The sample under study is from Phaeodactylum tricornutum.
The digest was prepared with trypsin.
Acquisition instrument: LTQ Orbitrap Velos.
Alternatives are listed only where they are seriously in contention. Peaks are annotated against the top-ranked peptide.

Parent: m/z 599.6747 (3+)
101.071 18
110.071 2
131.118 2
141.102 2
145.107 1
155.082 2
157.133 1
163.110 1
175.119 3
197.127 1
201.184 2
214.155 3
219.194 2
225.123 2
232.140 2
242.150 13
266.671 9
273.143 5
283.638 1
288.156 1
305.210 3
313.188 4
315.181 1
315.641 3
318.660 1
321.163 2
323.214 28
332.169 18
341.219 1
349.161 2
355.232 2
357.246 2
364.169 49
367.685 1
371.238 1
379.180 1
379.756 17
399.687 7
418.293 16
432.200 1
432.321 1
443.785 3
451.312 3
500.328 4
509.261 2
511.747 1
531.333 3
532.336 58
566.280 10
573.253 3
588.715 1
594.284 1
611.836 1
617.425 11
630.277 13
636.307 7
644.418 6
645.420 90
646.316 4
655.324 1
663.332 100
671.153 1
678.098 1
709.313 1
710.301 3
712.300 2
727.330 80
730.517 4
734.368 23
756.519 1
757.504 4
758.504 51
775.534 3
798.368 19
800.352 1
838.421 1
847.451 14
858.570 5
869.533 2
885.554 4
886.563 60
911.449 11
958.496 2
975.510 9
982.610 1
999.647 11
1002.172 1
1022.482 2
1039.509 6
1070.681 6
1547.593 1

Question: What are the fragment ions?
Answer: [(175.119, "y1"), (232.140, "y2"), (379.180, "y3"), (573.253, "y5"), (630.277, "y6"), (315.641, "y6^2"), (727.330, "y7"), (364.169, "y7^2"), (798.368, "y8"), (399.687, "y8^2"), (911.449, "y9"), (1039.509, "y10"), (418.293, "b1"), (532.336, "b2"), (645.420, "b3"), (758.504, "b4"), (886.563, "b5"), (999.647, "b6"), (1070.681, "b7"), (566.280, "y6-CH4SO"), (663.332, "y7-CH4SO"), (710.301, "y7-NH3"), (332.169, "y7-CH4SO^2"), (734.368, "y8-CH4SO"), (367.685, "y8-CH4SO^2"), (847.451, "y9-CH4SO"), (975.510, "y10-CH4SO"), (1022.482, "y10-NH3"), (511.747, "y10-NH3^2"), (869.533, "b5-NH3"), (982.610, "b6-NH3"), (617.425, "a3"), (858.570, "a5"), (155.082, "internal PG"), (214.155, "internal LQ-CO"), (242.150, "internal LQ"), (313.188, "internal QLA"), (341.219, "internal NLL"), (349.161, "internal PGGH"), (355.232, "internal LLQ"), (101.071, "imm(Q)"), (110.071, "imm(H)"), (305.210, "cleaved tag")]

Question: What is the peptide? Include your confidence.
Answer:
1) (+304.21)-LNLLQLAPGGHM(+15.99)GR (99%)

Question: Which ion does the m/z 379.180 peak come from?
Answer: The annotation at m/z 379.180 is y3, which stands for the last 3 residues (MGR), charge 1+.